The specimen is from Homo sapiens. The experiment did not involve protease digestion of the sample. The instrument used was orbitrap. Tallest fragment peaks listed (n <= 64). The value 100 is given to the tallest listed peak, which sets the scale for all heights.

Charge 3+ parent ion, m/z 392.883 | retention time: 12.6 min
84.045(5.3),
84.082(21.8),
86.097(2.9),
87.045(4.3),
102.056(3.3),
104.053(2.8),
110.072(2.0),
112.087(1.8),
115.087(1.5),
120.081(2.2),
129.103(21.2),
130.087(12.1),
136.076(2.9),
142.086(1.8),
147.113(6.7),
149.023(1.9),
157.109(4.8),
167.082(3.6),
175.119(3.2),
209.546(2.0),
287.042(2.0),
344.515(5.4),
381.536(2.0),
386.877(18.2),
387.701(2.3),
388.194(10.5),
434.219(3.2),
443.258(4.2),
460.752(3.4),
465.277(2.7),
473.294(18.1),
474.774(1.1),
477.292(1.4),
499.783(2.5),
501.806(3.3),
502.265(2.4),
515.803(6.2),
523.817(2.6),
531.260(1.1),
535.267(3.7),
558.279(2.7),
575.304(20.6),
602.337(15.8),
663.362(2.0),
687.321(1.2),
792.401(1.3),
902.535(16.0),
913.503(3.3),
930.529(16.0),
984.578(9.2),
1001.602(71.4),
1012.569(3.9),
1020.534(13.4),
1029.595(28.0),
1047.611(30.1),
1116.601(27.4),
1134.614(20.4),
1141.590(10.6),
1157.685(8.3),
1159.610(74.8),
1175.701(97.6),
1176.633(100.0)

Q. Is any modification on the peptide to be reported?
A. None.

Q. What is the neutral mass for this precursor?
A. 1175.627 Da; that is (m/z − 1.00728) times 3.

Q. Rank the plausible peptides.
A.
1. RRFDEARAR | 0.99

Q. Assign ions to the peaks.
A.
175.119: y1
473.294: y4
602.337: y5
1020.534: y8
157.109: b2^2
575.304: b4
388.194: b6^2
558.279: b4-NH3
687.321: b5-NH3
386.877: prec-H2O^3
1176.633: prec
84.045: imm. E-H2O
102.056: imm. E
112.087: imm. R-NH3
120.081: imm. F

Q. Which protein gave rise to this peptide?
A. Protein kinase C eta type (PRKCH, P24723), residues 449 to 457.

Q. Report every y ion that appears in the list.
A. y1, y4, y5 and y8.